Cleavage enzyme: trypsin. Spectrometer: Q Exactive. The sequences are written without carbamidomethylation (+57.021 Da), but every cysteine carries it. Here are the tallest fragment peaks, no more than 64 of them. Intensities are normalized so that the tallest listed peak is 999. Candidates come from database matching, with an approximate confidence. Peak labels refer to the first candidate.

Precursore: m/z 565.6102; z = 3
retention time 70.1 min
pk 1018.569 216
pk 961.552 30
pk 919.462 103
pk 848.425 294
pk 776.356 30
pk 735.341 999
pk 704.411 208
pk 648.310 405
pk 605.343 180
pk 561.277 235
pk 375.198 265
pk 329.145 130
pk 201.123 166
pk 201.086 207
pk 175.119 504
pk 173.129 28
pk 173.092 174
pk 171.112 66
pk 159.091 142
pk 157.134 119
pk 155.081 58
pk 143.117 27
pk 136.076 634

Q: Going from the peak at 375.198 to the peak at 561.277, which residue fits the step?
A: Subtraction gives 186.079, which matches the residue mass of tryptophan (W) (186.079).

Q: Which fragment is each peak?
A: 175.119 [y1]; 375.198 [y3]; 561.277 [y4]; 648.310 [y5]; 735.341 [y6]; 848.425 [y7]; 919.462 [y8]; 201.086 [b2]; 329.145 [b3]; 776.356 [b8]; 173.092 [a2]; 143.117 [LG-CO internal]; 171.112 [LG internal]; 173.129 [LS-CO internal]; 201.123 [LS internal]; 136.076 [immonium Y]; 159.091 [immonium W]

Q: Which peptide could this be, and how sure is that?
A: AEQLGGGYALSSWAER
Reliability: high

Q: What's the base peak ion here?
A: Peak at m/z 735.341, assigned y6: the last 6 residues (SSWAER), charge 1+.

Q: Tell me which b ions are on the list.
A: b2, b3 and b8.

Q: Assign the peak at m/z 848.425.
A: The identity of the m/z 848.425 peak is y7: the last 7 residues (LSSWAER), charge 1+.